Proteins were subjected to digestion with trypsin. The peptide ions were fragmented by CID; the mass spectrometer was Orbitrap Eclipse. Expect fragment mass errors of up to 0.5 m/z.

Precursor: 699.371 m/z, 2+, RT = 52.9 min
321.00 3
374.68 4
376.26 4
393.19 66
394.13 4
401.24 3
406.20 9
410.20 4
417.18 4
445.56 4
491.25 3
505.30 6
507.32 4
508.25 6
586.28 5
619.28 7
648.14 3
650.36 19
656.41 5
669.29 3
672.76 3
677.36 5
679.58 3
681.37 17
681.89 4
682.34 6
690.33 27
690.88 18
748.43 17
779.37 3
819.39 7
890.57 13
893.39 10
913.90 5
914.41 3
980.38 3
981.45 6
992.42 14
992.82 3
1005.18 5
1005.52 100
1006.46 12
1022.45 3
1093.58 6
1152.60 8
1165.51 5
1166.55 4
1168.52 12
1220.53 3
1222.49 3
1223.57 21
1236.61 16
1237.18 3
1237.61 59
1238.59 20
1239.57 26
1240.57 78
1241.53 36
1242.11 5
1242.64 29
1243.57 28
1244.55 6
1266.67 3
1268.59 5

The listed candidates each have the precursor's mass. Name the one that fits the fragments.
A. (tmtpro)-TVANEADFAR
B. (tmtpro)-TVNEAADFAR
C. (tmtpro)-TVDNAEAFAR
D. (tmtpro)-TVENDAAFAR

B

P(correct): 0.99
Matched peaks:
* 376.26 = y3-NH3+
* 393.19 = y3+
* 394.13 = y3+ 13C
* 406.20 = b1+
* 491.25 = y4-NH3+
* 505.30 = b2+
* 508.25 = y4+
* 619.28 = b3+
* 650.36 = y6+
* 690.33 = precursor-H2O++
* 748.43 = b4+
* 779.37 = y7+
* 819.39 = b5+
* 890.57 = b6+
* 893.39 = y8+
* 992.42 = y9+
* 1005.52 = b7+
* 1006.46 = b7+ 13C
* 1152.60 = b8+
* 1223.57 = b9+